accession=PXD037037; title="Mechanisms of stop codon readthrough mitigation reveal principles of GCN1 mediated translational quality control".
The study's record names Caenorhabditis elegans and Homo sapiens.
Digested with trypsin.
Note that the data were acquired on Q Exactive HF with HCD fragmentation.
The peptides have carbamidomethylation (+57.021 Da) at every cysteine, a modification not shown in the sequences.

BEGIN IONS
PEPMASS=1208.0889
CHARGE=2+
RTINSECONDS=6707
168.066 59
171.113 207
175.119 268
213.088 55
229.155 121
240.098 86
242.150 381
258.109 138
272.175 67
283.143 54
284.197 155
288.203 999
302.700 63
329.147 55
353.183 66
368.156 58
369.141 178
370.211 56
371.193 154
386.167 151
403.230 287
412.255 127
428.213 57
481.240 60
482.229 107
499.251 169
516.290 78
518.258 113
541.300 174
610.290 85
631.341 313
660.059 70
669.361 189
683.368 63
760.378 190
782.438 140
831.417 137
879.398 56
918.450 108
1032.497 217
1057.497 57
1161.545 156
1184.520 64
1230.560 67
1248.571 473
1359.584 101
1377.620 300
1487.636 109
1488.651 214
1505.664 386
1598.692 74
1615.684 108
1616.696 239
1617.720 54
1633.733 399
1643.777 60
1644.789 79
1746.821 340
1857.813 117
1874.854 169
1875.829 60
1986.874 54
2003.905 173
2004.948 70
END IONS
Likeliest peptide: AVIQEQLQQESENSAELDDIR (prob. 99%)
Mods: none; Calculated monoisotopic mass: 2414.1561 Da; Precursor error: +2.9 ppm; Explained intensity: 80%; Bonds covered: 19 of 20; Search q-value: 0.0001; Species: Caenorhabditis elegans; Observed mass: 2414.163 Da
Annotation: 171.113 b2; 175.119 y1; 240.098 internal QE-18; 242.150 internal IQ; 258.109 internal QE; 284.197 b3; 288.203 y2; 353.183 internal IQE-18; 368.156 internal QEQ-18; 370.211 internal QLQ; 371.193 internal IQE; 386.167 internal QEQ; 403.230 y3; 412.255 b4; 499.251 internal IQEQ; 518.258 y4; 541.300 b5; 631.341 y5; 669.361 b6; 760.378 y6; 782.438 b7; 831.417 y7; 918.450 y8; 1032.497 y9; 1057.497 y18-18^2+; 1161.545 y10; 1230.560 y11-18; 1248.571 y11; 1359.584 y12-18; 1377.620 y12; 1488.651 y13-17; 1505.664 y13; 1616.696 y14-17; 1633.733 y14; 1746.821 y15; 1874.854 y16; 1986.874 y17-17; 2003.905 y17